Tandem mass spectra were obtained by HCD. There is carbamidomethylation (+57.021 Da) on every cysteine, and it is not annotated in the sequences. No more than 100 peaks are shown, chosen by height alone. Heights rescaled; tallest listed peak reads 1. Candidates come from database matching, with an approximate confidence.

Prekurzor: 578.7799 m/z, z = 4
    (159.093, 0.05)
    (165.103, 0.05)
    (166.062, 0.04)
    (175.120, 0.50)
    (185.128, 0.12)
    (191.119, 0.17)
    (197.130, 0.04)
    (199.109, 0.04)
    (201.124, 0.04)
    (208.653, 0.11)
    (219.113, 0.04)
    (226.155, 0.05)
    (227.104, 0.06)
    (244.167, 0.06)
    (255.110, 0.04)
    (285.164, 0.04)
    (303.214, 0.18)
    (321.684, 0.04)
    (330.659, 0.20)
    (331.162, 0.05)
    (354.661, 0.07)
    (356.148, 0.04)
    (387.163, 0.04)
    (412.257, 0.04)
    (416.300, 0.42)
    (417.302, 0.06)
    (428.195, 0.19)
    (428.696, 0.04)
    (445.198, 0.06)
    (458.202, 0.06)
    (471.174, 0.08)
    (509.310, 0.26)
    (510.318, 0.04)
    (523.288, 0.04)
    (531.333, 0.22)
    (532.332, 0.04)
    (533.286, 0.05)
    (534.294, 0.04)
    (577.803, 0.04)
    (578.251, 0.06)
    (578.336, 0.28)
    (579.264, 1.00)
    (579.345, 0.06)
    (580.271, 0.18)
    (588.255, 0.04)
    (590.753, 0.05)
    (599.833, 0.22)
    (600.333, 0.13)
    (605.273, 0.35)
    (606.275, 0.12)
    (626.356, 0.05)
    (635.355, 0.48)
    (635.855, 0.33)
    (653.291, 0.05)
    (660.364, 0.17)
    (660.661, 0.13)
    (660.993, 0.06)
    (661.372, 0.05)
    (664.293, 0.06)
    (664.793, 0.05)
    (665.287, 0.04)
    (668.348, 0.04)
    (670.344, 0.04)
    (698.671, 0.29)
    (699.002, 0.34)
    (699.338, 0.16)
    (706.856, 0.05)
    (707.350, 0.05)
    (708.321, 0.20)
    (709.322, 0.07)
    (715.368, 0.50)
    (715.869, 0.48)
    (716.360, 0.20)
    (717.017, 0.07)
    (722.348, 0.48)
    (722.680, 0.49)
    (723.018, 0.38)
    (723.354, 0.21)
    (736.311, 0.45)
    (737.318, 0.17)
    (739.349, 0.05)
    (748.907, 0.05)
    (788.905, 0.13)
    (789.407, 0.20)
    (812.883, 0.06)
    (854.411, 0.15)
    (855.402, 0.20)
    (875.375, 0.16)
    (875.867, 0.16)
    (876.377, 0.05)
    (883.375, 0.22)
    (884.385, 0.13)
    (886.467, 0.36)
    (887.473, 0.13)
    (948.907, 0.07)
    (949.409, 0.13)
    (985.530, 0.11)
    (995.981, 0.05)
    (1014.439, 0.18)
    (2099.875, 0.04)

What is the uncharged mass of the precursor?
2311.090 Da [(m/z − 1.00728) × 4].

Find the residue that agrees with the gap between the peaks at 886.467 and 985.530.
The gap is 99.063, which matches valine (V), residue mass 99.068.

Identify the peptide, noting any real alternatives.
- FADRDMFCAGRVPEEDLKR, confident

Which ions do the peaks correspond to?
175.12 = y1, 303.21 = y2, 416.30 = y3, 208.65 = y3^2+, 531.33 = y4, 660.36 = y5, 789.41 = y6, 886.47 = y7, 985.53 = y8, 599.83 = y10^2+, 635.36 = y11^2+, 715.37 = y12^2+, 788.91 = y13^2+, 854.41 = y14^2+, 698.67 = y17^3+, 722.35 = y18^3+, 219.11 = b2, 605.27 = b5, 736.31 = b6, 883.38 = b7, 664.29 = b11^2+, 948.91 = b16^2+, 321.68 = y5-18^2+, 626.36 = y11-18^2+, 706.86 = y12-17^2+, 191.12 = a2, 708.32 = a6, 197.13 = VP internal, 199.11 = PE-28 internal, 227.10 = PE internal, 356.15 = PEE internal, 387.16 = DRD internal, 445.20 = CAGR internal, 458.20 = ADRD internal, 471.17 = PEED internal, 417.30 = y3 M+1, 532.33 = y4 M+1, 600.33 = y10^2+ M+1, 606.28 = b5 M+1, 635.86 = y11^2+ M+1, 661.37 = y5 M+1, 664.79 = b11^2+ M+1, 699.00 = y17^3+ M+1, 699.34 = y17^3+ M+2, 709.32 = a6 M+1, 715.87 = y12^2+ M+1, 722.68 = y18^3+ M+1, 723.02 = y18^3+ M+2, 723.35 = y18^3+ M+3, 737.32 = b6 M+1, 884.39 = b7 M+1, 887.47 = y7 M+1, 949.41 = b16^2+ M+1

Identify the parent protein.
T-complex protein 1 subunit eta (CCT7, Q99832), residues 303 to 321.

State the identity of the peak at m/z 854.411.
m/z 854.411: y14^2+, the last 14 residues (MFCAGRVPEEDLKR), charge 2+.

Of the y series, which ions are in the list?
y1, y2, y3, y4, y5, y6, y7, y8, y10, y11, y12, y13, y14, y17 and y18.